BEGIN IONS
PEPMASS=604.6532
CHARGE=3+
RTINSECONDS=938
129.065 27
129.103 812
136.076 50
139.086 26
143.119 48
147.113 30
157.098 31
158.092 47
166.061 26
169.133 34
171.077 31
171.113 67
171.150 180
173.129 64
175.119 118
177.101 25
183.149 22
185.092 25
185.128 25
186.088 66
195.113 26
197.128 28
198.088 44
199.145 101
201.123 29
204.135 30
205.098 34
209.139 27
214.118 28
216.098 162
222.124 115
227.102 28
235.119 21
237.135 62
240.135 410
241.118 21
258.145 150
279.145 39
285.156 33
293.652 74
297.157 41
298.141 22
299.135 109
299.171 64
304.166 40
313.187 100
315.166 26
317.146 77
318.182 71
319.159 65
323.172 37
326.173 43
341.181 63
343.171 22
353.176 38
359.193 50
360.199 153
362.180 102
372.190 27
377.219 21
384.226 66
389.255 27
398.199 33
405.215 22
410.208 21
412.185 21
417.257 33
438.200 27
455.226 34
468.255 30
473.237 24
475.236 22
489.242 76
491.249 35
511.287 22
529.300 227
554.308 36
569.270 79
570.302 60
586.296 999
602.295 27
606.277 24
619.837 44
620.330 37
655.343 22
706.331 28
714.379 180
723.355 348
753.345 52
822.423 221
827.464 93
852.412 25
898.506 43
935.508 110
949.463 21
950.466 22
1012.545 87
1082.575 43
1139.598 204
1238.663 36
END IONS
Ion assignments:
175.119 → y1 +R
360.199 → y3 +AN
489.242 → y4 +E
586.296 → y5 +P
293.652 → y5++
723.355 → y6 +H
362.180 → y6++
822.423 → y7 +V
935.508 → y8 +I
468.255 → y8++
1082.575 → y9 +F
1139.598 → y10 +G
570.302 → y10++
1238.663 → y11 +V
619.837 → y11++
258.145 → b2 +EK
359.193 → b3 +T
473.237 → b4 +N
158.092 → y1-NH3
343.171 → y3-NH3
569.270 → y5-NH3
706.331 → y6-NH3
353.176 → y6-H2O++
240.135 → b2-H2O
241.118 → b2-NH3
341.181 → b3-H2O
455.226 → b4-H2O
655.343 → b6-H2O
129.103 → int(VG-CO)
157.098 → int(VG)
173.129 → int(TV-CO)
177.101 → int(GF-CO)
186.088 → int(AN)
198.088 → int(TN-H2O)
201.123 → int(TV)
205.098 → int(GF)
209.139 → int(VH-CO)
216.098 → int(TN)
227.102 → int(PE)
235.119 → int(HP)
237.135 → int(VH)
297.157 → int(NTV-H2O)
298.141 → int(PEA)
299.135 → int(TNT-H2O)
304.166 → int(VGF)
315.166 → int(NTV)
317.146 → int(TNT)
318.182 → int(GFI)
372.190 → int(NTVG)
405.215 → int(TVGF)
412.185 → int(PEAN)
ID: EKTNTVGFIVHPEANR
P(correct): 0.99
Formula: C79H126N24O25
Bonds covered: 13 of 15
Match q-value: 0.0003
Organism: Nitrospira moscoviensis
Neutral mass: 1810.938 Da

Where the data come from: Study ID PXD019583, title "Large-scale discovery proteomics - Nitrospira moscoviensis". Organism(s): Nitrospira moscoviensis. Conditions of this sample: strain: M-1; genome: NZ_CP011801.1; material: cells; medium: NOB mineral salts medium with nitrite; setting: membrane bioreactor, steady state; extract: membrane protein fraction (DDM solubilised). Peptides were generated by digestion with trypsin. Recorded on Q Exactive.